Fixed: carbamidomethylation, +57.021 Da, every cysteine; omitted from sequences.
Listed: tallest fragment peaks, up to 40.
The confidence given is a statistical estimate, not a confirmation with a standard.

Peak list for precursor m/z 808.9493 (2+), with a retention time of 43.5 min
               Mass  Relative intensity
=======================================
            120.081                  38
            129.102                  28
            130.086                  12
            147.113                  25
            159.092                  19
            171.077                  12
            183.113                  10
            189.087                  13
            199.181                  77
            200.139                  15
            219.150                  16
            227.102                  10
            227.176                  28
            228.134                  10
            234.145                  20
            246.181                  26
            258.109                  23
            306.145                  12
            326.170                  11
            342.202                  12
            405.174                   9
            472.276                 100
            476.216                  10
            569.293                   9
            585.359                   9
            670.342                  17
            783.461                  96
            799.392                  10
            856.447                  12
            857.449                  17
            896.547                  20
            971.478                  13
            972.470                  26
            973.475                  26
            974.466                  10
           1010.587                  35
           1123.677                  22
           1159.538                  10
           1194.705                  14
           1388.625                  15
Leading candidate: TSSFALNLPTLPEVK
Posterior probability: 99%
Alternative assignments: none
Precursor error: +1.2 ppm
Explained intensity: 61%
Bond coverage: 10 of 14
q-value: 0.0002
Protein's organism: Homo sapiens
Ion assignments:
147.11  y1
246.18  y2
472.28  y4
585.36  y5
783.46  y7
896.55  y8
1010.59  y9
1123.68  y10
1194.71  y11
189.09  b2
129.10  y1-H2O
130.09  y1-NH3
171.08  b2-H2O
258.11  b3-H2O
405.17  b4-H2O
476.22  b5-H2O
200.14  internal LN-CO
227.10  internal PE
228.13  internal LN
306.15  internal SFA
326.17  internal PEV
120.08  imm. F

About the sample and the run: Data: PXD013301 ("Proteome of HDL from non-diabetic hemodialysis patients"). organism=Homo sapiens. The study characterises the protein composition of HDL particles isolated from plasma of non-diabetic hemodialysis patients and compares it with HDL from healthy potential kidney donors. Label-free quantification identifies HDL proteins that are more or less abundant in hemodialysis patients. Conditions of this sample: material: HDL from plasma; clinical group: healthy control (potential kidney donor). Digestion: trypsin. The instrument used was Q Exactive.